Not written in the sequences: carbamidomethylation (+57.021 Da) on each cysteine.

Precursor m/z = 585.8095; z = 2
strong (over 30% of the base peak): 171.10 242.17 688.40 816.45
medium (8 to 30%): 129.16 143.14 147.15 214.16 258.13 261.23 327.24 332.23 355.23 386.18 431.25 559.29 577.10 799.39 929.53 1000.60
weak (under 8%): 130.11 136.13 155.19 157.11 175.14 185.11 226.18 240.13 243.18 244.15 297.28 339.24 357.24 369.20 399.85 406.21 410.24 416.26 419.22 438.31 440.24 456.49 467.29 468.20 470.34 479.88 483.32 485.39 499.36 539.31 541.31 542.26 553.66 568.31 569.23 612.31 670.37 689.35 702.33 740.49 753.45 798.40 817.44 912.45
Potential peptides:
1. [+26.0157]-SGALQEQVANK	fairly high
Theoretical neutral mass: 1169.6041 Da | Precursor mass error: +0.3 ppm | Intensity explained: 74% | Backbone bonds with an ion: 9 of 10 | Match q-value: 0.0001 | Precursor neutral mass: 1169.604 Da | Residues whose order the peaks leave open: S1-G2
Labelled peaks:
m/z 129.16: y(1)-H2O
m/z 143.14: a(2)
m/z 147.15: y(1)
m/z 171.10: b(2)
m/z 214.16: a(3)
m/z 242.17: b(3)
m/z 244.15: y(2)-NH3
m/z 261.23: y(2)
m/z 327.24: a(4)
m/z 332.23: y(3)
m/z 355.23: b(4)
m/z 431.25: y(4)
m/z 483.32: b(5)
m/z 541.31: y(5)-H2O
m/z 542.26: y(5)-NH3
m/z 559.29: y(5)
m/z 577.10: p-H2O++
m/z 612.31: b(6)
m/z 670.37: y(6)-H2O
m/z 688.40: y(6)
m/z 689.35: y(6) iso1
m/z 740.49: b(7)
m/z 798.40: y(7)-H2O
m/z 799.39: y(7)-NH3
m/z 816.45: y(7)
m/z 817.44: y(7) iso1
m/z 912.45: y(8)-NH3
m/z 929.53: y(8)
m/z 1000.60: y(9)

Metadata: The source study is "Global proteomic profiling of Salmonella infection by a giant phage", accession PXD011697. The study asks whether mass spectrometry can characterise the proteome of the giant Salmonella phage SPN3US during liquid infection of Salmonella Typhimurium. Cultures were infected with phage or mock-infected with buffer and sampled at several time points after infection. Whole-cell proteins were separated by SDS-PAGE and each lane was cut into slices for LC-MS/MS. Sample conditions: organism: Salmonella enterica serovar Typhimurium; material: cells; medium: M9CA medium with glucose. Proteins were proteolysed with trypsin. Mass spectrometer used: Orbitrap Fusion Lumos. Fragments were measured at unit resolution, so match them within 0.5 m/z.